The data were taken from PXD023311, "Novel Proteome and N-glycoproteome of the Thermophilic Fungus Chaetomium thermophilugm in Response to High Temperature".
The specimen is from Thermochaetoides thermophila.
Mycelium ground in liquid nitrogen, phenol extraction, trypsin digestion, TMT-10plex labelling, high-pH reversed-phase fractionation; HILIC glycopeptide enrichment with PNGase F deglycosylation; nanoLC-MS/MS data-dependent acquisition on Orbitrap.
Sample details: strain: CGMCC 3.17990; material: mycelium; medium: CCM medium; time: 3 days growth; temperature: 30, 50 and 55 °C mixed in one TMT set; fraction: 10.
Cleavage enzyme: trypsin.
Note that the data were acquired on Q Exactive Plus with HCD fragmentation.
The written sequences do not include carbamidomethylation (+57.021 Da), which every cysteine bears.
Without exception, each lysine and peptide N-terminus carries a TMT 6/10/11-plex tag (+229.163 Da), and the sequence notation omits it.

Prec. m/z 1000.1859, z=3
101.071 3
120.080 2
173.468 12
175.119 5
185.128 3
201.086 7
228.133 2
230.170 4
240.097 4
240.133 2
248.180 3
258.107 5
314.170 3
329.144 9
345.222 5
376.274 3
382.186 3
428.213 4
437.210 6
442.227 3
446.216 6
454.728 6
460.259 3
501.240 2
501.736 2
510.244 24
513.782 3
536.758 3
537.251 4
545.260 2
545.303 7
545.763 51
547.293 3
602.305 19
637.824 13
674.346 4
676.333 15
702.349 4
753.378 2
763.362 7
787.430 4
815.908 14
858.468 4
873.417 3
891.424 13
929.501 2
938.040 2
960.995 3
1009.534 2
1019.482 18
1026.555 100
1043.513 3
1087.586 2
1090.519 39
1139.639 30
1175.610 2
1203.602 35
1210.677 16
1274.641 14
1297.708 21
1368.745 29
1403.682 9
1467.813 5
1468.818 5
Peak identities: imm(Q) = 101.071; y1+ = 175.119; internal AI = 185.128; internal AE = 201.086; internal QV = 228.133; cleaved tag = 230.170; internal EQ-H2O = 240.097; internal PAA = 240.133; internal EQ = 258.107; internal IAE = 314.170; internal AEQ = 329.144; y3+ = 345.222; internal AEQV = 428.213; internal IAEQ = 442.227; b2+ = 460.259; y10++ = 513.782; y5+ = 545.303; b3+ = 547.293; y6+ = 674.346; b4+ = 676.333; b5+ = 763.362; y7+ = 787.430; y8+ = 858.468; b6-H2O+ = 873.417; b6+ = 891.424; y9+ = 929.501; y10-NH3+ = 1009.534; b7+ = 1019.482; y10+ = 1026.555; b8+ = 1090.519; y11+ = 1139.639; a9+ = 1175.610; b9+ = 1203.602; y12+ = 1210.677; b10+ = 1274.641; y13+ = 1297.708; y14+ = 1368.745; b11+ = 1403.682; y15+ = 1467.813; y15+ iso1 = 1468.818
Proposed sequence: TESESQQAIAEQVASALPAALEAEAVR
Posterior probability: 99%
Lower-ranked matches: none
Chemical formula: C124[13C]4H213N34[15N]O47
Monoisotopic mass: 2997.5458 Da
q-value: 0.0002